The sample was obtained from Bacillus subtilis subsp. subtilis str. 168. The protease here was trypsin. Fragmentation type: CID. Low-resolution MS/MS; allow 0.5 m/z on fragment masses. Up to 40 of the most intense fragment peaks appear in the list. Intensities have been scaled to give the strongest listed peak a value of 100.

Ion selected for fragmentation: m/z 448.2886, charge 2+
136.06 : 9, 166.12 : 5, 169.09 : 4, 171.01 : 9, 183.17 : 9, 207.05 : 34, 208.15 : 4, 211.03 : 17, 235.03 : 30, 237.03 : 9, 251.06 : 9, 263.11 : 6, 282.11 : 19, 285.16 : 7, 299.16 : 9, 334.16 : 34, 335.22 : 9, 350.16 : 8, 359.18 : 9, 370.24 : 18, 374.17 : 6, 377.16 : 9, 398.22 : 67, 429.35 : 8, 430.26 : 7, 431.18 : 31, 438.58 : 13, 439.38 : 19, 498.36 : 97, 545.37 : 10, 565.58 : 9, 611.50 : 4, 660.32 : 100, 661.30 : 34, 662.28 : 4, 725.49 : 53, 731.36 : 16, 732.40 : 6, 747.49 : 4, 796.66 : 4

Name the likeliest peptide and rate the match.
VAGGIPILR
Chance of being right: 99%

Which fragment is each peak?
{"y4": 498.36, "y5": 611.50, "y7": 725.49, "y8": 796.66, "b2": 171.01, "b4": 285.16, "b5": 398.22, "a5": 370.24, "prec-H2O++": 439.38}

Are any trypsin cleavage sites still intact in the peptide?
Zero missed sites.